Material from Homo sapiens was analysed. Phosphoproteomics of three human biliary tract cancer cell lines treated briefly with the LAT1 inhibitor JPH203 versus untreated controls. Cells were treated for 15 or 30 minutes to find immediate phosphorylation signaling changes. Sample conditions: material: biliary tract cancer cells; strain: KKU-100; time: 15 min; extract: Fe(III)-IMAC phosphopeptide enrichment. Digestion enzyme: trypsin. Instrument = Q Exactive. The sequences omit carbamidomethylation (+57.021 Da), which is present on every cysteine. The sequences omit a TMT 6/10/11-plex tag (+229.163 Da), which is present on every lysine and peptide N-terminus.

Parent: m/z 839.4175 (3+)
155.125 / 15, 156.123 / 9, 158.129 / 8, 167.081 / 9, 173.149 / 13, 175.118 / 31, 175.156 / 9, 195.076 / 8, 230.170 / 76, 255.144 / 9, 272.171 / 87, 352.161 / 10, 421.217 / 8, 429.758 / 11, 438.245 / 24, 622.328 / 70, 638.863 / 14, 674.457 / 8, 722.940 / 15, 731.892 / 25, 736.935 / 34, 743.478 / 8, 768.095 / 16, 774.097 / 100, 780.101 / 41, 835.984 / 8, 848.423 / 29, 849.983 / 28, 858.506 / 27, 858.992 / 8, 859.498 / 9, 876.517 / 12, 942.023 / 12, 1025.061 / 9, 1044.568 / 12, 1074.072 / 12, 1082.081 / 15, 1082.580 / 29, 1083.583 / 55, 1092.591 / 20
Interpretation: SKS(+79.97)DGEAKPEPSPS(+79.97)PR
Estimated probability: 0.85
Alternatives: S(+79.97)KSDGEAKPEPSPS(+79.97)PR - 0.15
Positional isomers that this scan does not fully resolve.
Modified residues: phosphorylation on S3 and phosphorylation on S14
Calculated monoisotopic mass: 2515.2329 Da
Mass error: -0.9 ppm
Explained intensity: 55%
Cleavages seen: 3 of 15
Protein match: DNA (cytosine-5)-methyltransferase 1 (DNMT1, P26358)
Protein positions: 141-156
Species: Homo sapiens
Neutral mass: 2515.231 Da
Explained peaks (first sequence):
mz,ion
175.118,y(1)
230.170,whole tag
255.144,y(2)-NH3
272.171,y(2)
429.758,b(4)-H3PO4^2
438.245,y(4)-H3PO4
622.328,y(6)-H3PO4
638.863,y(10)-H3PO4^2
674.457,b(2)
731.892,y(12)-H3PO4^2
736.935,b(8)-H3PO4^2
743.478,b(3)-H3PO4
848.423,y(8)-H3PO4
849.983,b(10)-H3PO4^2
858.506,b(4)-H3PO4
942.023,b(12)-H3PO4^2
1044.568,b(6)-H3PO4
1074.072,b(14)-H3PO4^2